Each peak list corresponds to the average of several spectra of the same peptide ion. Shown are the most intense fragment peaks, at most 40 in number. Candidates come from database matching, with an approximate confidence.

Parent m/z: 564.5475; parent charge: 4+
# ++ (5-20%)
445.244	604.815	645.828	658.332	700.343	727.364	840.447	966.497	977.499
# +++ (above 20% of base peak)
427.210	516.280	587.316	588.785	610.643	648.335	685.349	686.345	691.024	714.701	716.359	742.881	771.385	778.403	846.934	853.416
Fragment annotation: 445.244 [y4] | 516.280 [y5] | 587.316 [y6] | 716.359 [y7] | 853.416 [y8] | 427.210 [y8++] | 966.497 [y9] | 604.815 [y11++] | 686.345 [y12++] | 742.881 [y13++] | 778.403 [y14++] | 846.934 [y15++] | 610.643 [y16+++] | 648.335 [y17+++] | 691.024 [y18+++] | 714.701 [y19+++] | 700.343 [b6] | 771.385 [b7] | 588.785 [b10++]
Best match: [+42.0106]-AAQLHHALYELLHEAAAAQR [0.99]
Modifications: acetylation on the N-terminus
Theoretical neutral mass: 2254.1607 Da
Protein's organism: Zea mays
Order taken from the database: A17-R20

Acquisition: Biological source: Zea mays. Ion dissociation was performed by CID.